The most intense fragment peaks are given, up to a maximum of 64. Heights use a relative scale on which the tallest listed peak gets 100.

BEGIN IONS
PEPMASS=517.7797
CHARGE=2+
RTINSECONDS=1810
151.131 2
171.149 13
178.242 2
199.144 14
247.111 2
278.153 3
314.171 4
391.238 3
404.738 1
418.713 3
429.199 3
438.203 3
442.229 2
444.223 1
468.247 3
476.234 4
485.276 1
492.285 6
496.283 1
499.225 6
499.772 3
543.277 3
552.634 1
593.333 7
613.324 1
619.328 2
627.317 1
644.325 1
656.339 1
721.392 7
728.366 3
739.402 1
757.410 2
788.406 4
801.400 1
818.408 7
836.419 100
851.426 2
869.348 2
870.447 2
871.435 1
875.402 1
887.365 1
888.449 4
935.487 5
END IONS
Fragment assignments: y2 +MK (278.15) | y3 +L (391.24) | y4 +T (492.29) | y5 +T (593.33) | y6 +Q (721.39) | y7 +D (836.42) | y7++ (418.71) | y8 +V (935.49) | y8++ (468.25) | b2 +VV (199.14) | b3 +D (314.17) | b4 +Q (442.23) | b5 +T (543.28) | b6 +T (644.33) | b7 +L (757.41) | b8 +M (888.45) | y7-H2O (818.41) | b7-H2O (739.40) | b8-H2O (870.45) | a2 (171.15)
Peptide: VVDQTTLMK [0.99]
Modified residues: none
Formula: C44H79N11O15S
Calculated mass: 1033.5478 Da
Matched intensity: 78%
Bond coverage: 8 of 8
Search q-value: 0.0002
Species: Homo sapiens
Observed mass: 1033.545 Da
Order taken from the database: none

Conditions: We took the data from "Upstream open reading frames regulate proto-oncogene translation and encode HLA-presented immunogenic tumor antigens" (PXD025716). Species of origin: Homo sapiens. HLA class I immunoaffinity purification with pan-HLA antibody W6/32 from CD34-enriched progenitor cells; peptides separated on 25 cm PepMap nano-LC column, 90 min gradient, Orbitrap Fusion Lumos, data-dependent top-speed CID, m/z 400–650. Sample details: material: CD34-enriched hematopoietic progenitor cells from mobilized blood; clinical group: benign (no hematological malignancy); extract: HLA class I peptides (W6/32 immunoaffinity); method: nano-LC-MS/MS, Orbitrap Fusion Lumos, CID, positive. Protease digestion: not performed. Acquired with CID fragmentation.